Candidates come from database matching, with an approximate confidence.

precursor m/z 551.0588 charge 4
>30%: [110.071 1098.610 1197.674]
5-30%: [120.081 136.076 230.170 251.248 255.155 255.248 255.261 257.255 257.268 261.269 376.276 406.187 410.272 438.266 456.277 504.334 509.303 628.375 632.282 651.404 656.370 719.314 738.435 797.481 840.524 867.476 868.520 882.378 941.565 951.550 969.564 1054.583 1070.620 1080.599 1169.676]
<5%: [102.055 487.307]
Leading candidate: (tmt)-RSPLNATEVHESFQK(tmt)
Estimated probability: 99%
Mods: a TMT 6/10/11-plex tag on the N-terminus and a TMT 6/10/11-plex tag on K15
Molecular formula: C91[13C]8H159N25[15N]2O29
Matched intensity: 63%
Cleavages seen: 10 of 14
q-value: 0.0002
Measured neutral mass: 2200.206 Da
Residues whose order the peaks leave open: R1-N5
Assignments: imm. E at 102.055; imm. H at 110.071; imm. F at 120.081; intact tag at 230.170; y1 at 376.276; b2-NH3 at 456.277; y2-NH3 at 487.307; y2 at 504.334; y3 at 651.404; y4 at 738.435; b5 at 797.481; a6 at 840.524; y5 at 867.476; b6 at 868.520; b7-H2O at 951.550; b7 at 969.564; a8 at 1070.620; b8-H2O at 1080.599; b8 at 1098.610; a9 at 1169.676; b9 at 1197.674

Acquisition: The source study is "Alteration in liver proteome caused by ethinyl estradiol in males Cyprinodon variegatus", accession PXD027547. The sample under study is from Cyprinodon variegatus. The sample: run type: fraction series; material: liver; sex: male; TMT mix: 5 ethinyl estradiol 100 ng/L pools and 5 solvent control (DMSO) pools; time: 7 days exposure. The digestion used trypsin. Recorded on LTQ Orbitrap Elite.